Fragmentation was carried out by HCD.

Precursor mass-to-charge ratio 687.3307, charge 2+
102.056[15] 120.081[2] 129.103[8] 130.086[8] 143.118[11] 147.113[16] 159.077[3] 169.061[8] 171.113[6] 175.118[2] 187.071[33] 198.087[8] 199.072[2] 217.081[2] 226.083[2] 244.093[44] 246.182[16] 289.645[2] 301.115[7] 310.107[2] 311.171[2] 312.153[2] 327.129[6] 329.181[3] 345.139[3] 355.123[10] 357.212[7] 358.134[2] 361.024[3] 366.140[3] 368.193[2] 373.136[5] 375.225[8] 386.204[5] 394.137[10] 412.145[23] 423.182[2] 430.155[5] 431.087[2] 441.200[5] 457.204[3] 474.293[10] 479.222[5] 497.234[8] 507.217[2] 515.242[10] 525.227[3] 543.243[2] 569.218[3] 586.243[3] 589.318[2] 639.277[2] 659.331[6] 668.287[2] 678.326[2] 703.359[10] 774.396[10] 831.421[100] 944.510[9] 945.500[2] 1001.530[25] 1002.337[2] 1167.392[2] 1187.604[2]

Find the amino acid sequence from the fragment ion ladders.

The uncharged mass of the precursor at m/z 687.3307 (2+) is 1372.647 Da.

y series, reading in from the C-terminus, initial value water plus a proton (19.018):
y1 147.113: +128.095 = K
y2 246.182: +99.069 = V
y3 375.225: +129.043 = E
y4 474.293: +99.068 = V
y5 589.318: +115.025 = D
y6 703.359: +114.041 = N
y7 774.396: +71.037 = A
y8 831.421: +57.025 = G
y9 944.510: +113.089 = L/I
y10 1001.530: +57.020 = G
y ion 1187.604: +186.074 = possibly W, or A + D, or E + G (order not shown)
Delta (MH+ - last y): 186.05 = possibly A + D, or E + G (order not shown)

b series, read from the N-terminus, starting from a proton (1.007):
b ion 187.071: +186.064 = possibly W, or A + D, or E + G (order not shown)
b ion 244.093: +57.022 = G
b ion 373.136: +129.043 = E
b ion 430.155: +57.019 = G
b ion 543.243: +113.088 = L/I

Together the steps give <gap 186.064>GEGLGANDVEVK, with each open stretch written as its mass. Each L may be isoleucine.

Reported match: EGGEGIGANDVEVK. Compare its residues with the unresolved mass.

186.064 = EG (calculated 186.064)
Its calculated mass is 1372.647 Da, and the precursor gives 1372.647.

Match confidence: 0.99
Annotation:
147.113	y1
246.182	y2
375.225	y3
474.293	y4
589.318	y5
703.359	y6
774.396	y7
831.421	y8
944.510	y9
1001.530	y10
1187.604	y12
187.071	b2
244.093	b3
373.136	b4
430.155	b5
543.243	b6
129.103	y1-H2O
130.086	y1-NH3
357.212	y3-H2O
169.061	b2-H2O
226.083	b3-H2O
355.123	b4-H2O
412.145	b5-H2O
525.227	b6-H2O
102.056	a1
159.077	a2
345.139	a4
515.242	a6
678.326	precursor-H2O++
143.118	int GI-CO
171.113	int GI
301.115	int AND
358.134	int GAND